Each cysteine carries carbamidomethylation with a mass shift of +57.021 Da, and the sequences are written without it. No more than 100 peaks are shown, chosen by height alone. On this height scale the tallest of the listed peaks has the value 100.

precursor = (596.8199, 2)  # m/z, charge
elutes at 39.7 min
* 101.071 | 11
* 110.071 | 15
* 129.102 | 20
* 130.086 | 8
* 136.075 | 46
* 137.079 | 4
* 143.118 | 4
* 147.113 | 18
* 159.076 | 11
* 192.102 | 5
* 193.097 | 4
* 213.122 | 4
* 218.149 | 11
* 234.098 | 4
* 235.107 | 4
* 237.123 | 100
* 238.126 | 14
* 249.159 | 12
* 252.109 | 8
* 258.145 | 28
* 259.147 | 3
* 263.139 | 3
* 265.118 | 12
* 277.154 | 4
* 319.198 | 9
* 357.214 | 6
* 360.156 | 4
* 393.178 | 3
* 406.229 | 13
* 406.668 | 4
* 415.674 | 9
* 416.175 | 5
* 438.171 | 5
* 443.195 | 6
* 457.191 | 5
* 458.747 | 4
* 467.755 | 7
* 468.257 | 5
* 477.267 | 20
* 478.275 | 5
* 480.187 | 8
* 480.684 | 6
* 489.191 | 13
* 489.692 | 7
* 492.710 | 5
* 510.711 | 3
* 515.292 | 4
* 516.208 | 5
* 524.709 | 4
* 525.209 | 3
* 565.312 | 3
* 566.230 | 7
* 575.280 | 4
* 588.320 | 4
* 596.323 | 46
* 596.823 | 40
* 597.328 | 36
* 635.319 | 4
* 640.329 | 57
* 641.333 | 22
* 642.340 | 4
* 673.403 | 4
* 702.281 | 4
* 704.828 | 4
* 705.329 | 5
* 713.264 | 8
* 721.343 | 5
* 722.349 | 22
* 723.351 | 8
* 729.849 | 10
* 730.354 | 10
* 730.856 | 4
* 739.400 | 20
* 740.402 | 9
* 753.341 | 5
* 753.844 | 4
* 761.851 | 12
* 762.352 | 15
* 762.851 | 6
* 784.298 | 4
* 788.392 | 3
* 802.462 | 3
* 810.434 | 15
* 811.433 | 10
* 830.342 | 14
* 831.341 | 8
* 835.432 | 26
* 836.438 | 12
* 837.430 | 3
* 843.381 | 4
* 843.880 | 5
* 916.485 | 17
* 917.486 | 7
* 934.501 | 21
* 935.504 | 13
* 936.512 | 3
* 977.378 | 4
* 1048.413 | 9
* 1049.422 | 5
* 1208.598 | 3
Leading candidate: TGVVLSNKMDK via the M+1 peak (highly likely)
Modifications: none
Explained intensity: 34%
Neutral mass: 1191.625 Da (M+1 peak)
Fragment assignments:
129.102 y1-H2O
130.086 y1-NH3
147.113 y1
159.076 b2
258.145 b3
259.147 b3 isotope
357.214 b4
393.178 y3
458.747 y8-H2O 2+
467.755 y8 2+
468.257 y8 2+ isotope
596.323 p 2+
596.823 p 2+ isotope
597.328 p 2+ 2nd isotope
635.319 y5
705.329 y6-NH3
722.349 y6
723.351 y6 isotope
835.432 y7
836.438 y7 isotope
916.485 y8-H2O
917.486 y8-H2O isotope
934.501 y8
935.504 y8 isotope
936.512 y8 2nd isotope
Another precursor seems to contribute: TYGGHGEQM(ox)AVYASTAK (3+), giving y2 218.149, b2 265.118, y3 319.198, y4 406.229, y5 477.267, y6 640.329, b7 702.281, y7 739.400, y8 810.434, b8 830.342, b9 977.378, b10 1048.413

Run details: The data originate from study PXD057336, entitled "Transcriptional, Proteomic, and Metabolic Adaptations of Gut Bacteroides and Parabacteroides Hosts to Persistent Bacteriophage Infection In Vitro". The protease here was trypsin. Spectra were acquired by HCD fragmentation; the instrument was Orbitrap Exploris 480.